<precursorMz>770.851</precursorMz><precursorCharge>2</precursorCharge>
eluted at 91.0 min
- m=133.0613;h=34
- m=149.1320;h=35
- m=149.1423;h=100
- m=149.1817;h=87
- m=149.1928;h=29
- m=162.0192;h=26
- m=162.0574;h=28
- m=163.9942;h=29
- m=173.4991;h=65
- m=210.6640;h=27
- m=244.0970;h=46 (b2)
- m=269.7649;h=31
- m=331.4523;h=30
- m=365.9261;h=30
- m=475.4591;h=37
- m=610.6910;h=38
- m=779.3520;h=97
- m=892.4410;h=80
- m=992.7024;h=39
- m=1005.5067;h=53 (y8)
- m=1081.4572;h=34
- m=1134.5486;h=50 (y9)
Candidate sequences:
  DQYELLC(cm)LDNTR [high]
Modifications: carboxymethylation on C7
Calculated monoisotopic mass: 1539.6875 Da
Share of listed intensity explained: 15%
Bond coverage: 3 of 11
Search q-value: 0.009
Measured neutral mass: 1539.687 Da
Order not fixed by the main ion series: D1-Q2, L5-R12

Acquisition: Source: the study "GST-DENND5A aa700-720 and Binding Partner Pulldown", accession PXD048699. The sample was taken from Rattus norvegicus. Peptides were produced with trypsin as the protease. Acquisition instrument: Orbitrap Fusion.